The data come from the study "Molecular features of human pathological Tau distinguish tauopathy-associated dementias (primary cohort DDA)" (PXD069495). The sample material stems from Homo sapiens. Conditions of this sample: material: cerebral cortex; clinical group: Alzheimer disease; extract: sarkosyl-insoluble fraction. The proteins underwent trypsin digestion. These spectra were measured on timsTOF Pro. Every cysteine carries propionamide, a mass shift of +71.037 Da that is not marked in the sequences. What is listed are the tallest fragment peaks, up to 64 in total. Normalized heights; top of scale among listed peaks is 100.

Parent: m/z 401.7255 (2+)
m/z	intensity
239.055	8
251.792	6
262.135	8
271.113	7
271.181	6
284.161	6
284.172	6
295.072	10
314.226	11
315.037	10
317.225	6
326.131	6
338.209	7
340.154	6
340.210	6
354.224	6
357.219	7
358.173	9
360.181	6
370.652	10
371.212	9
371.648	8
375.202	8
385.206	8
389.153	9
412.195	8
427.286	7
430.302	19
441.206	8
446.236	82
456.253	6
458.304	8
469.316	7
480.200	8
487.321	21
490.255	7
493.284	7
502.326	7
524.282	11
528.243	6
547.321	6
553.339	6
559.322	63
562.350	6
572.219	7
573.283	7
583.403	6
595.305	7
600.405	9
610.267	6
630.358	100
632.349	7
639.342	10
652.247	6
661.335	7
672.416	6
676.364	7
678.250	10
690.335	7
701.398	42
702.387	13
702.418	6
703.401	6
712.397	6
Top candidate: TAALAAER (0.99)
Modifications: none
Elemental formula: C33H59N11O12
Calculated monoisotopic mass: 801.4345 Da
Precursor error: +2.5 ppm
Bond coverage: 5 of 7
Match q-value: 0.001
Organism: Homo sapiens
Precursor neutral mass: 801.436 Da
Cleavage: one end was not made by the enzyme
What each peak is: {"357.219": "b_4", "358.173": "y_3-NH3", "375.202": "y_3", "446.236": "y_4", "559.322": "y_5", "630.358": "y_6", "701.398": "y_7"}